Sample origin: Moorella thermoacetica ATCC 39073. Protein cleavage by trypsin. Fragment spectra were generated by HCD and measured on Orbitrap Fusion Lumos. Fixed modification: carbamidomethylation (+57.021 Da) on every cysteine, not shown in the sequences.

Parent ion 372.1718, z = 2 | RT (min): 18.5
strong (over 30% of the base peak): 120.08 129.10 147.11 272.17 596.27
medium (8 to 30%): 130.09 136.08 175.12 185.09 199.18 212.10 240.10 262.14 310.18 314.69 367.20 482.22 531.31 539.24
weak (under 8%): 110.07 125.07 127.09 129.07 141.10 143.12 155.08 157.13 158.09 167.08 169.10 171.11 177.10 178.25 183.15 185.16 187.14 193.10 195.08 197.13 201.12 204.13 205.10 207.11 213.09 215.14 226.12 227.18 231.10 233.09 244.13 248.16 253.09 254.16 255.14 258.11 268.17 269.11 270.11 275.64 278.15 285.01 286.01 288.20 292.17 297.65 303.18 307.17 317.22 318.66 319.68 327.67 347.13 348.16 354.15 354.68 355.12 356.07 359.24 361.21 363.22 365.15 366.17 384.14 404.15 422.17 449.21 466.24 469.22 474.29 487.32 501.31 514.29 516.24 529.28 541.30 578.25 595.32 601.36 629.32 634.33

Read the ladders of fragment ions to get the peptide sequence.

At charge 2+, a precursor m/z of 372.1718 gives a neutral mass of 742.329 Da.

The y series goes from the C-terminus, and its starting value is water plus a proton (19.018):
y1 147.11: +128.09 = K
y2 310.18: +163.07 = Y
y3 367.20: +57.02 = G
y4 482.22: +115.02 = a mass that would fit D
y5 539.24: +57.02 = G
y6 596.27: +57.03 = G
From the last y ion up to MH+: 147.07 = F

Result: FGG<gap 115.02>GYK, incomplete where a mass is shown.

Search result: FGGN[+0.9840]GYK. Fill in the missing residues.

Gap 115.02 -> N[+0.9840] (115.027)
Whole peptide: calculated 742.329 Da, measured 742.329.

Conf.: almost certain
Peak labels: 120.08 = immonium F | 129.10 = y1-H2O | 130.09 = y1-NH3 | 136.08 = immonium Y | 147.11 = y1 | 177.10 = a2 | 205.10 = b2 | 292.17 = y2-H2O | 310.18 = y2 | 367.20 = y3 | 482.22 = y4 | 539.24 = y5 | 596.27 = y6